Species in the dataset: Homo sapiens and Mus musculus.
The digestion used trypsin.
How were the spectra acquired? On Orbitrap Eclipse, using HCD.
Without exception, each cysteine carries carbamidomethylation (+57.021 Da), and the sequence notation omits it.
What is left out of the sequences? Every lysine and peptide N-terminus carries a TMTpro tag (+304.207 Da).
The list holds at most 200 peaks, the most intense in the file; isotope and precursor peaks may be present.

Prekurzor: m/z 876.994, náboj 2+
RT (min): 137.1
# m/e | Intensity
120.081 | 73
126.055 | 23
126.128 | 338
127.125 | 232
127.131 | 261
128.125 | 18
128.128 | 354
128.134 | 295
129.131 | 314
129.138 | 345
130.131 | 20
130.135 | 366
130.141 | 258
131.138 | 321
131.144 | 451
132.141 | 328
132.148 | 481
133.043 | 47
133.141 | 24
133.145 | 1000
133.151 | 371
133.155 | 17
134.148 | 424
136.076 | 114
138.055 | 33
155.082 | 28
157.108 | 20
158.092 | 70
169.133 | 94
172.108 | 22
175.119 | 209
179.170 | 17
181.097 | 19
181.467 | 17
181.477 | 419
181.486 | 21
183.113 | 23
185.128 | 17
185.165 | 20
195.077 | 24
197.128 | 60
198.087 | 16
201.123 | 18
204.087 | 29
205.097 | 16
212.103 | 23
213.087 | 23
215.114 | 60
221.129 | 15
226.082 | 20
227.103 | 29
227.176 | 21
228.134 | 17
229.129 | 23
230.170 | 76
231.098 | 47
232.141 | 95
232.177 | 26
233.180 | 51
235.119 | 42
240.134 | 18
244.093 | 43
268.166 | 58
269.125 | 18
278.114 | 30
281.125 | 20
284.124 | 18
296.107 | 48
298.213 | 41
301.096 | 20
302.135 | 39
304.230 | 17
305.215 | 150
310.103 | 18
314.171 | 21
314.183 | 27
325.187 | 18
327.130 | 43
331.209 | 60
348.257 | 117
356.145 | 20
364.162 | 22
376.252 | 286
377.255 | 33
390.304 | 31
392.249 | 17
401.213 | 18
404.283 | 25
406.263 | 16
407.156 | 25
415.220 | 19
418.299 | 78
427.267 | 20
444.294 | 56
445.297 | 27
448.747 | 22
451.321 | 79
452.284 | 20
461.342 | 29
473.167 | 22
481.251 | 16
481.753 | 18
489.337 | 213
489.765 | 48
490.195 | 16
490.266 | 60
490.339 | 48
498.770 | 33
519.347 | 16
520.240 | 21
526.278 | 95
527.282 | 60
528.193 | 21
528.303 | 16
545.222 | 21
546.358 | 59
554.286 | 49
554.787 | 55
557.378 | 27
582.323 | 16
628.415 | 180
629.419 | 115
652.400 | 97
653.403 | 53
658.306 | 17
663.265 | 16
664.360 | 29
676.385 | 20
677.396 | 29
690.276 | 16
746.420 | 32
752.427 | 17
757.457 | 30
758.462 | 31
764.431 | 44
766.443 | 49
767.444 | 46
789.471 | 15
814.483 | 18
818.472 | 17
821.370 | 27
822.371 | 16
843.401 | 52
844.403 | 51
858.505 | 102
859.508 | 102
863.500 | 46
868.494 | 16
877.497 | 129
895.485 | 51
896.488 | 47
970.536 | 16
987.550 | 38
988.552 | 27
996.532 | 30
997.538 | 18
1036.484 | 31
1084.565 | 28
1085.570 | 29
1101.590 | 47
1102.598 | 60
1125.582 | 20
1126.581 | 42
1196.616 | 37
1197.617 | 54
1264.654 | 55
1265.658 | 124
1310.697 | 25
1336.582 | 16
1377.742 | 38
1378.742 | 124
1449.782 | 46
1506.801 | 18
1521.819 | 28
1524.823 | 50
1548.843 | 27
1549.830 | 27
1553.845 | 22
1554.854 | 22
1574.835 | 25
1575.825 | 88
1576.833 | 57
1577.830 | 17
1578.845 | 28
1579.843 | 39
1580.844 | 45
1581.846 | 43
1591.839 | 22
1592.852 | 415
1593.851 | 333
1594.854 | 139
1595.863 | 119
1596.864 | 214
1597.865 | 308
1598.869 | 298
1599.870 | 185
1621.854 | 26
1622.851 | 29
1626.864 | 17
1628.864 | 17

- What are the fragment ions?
  126.128 = reporter | 127.125 = reporter | 127.131 = reporter | 128.125 = reporter | 128.128 = reporter | 128.134 = reporter | 129.131 = reporter | 129.138 = reporter | 130.131 = reporter | 130.135 = reporter | 130.141 = reporter | 131.138 = reporter | 131.144 = reporter | 132.141 = reporter | 132.148 = reporter | 133.141 = reporter | 133.145 = reporter | 133.151 = reporter | 133.155 = reporter | 134.148 = reporter | 136.076 = immonium Y | 157.108 = y1-H2O | 158.092 = y1-NH3 | 175.119 = y1 | 215.114 = y2-NH3 | 232.141 = y2 | 284.124 = internal TEA-H2O | 298.213 = internal ALL | 302.135 = internal TEA | 305.215 = intact tag | 314.171 = internal EAL | 314.183 = y3-NH3 | 331.209 = y3 | 348.257 = a1 | 376.252 = b1 | 377.255 = b1 M+1 | 407.156 = internal YNE | 415.220 = internal TEAL | 427.267 = y4-NH3 | 444.294 = y4 | 445.297 = y4 M+1 | 461.342 = a2 | 489.337 = b2 | 520.240 = internal LYNE | 557.378 = y5 | 628.415 = y6 | 629.419 = y6 M+1 | 652.400 = b3 | 653.403 = b3 M+1 | 757.457 = y7 | 766.443 = b4 | 767.444 = b4 M+1 | 858.505 = y8 | 859.508 = y8 M+1 | 895.485 = b5 | 896.488 = b5 M+1 | 987.550 = y9 | 988.552 = y9 M+1 | 996.532 = b6 | 997.538 = b6 M+1 | 1084.565 = y10-NH3 | 1085.570 = y10-NH3 M+1 | 1101.590 = y10 | 1102.598 = y10 M+1 | 1125.582 = b7 | 1196.616 = b8 | 1197.617 = b8 M+1 | 1264.654 = y11 | 1377.742 = y12

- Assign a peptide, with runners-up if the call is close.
  ALYNETEALLVGR (99%)

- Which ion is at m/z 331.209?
  For m/z 331.209, the assignment is y3: the last 3 residues (VGR), charge 1+.

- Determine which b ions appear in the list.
  b1, b2, b3, b4, b5, b6, b7 and b8.

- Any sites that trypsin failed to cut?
  Count: 0.

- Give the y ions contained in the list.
  y1, y2, y3, y4, y5, y6, y7, y8, y9, y10, y11 and y12.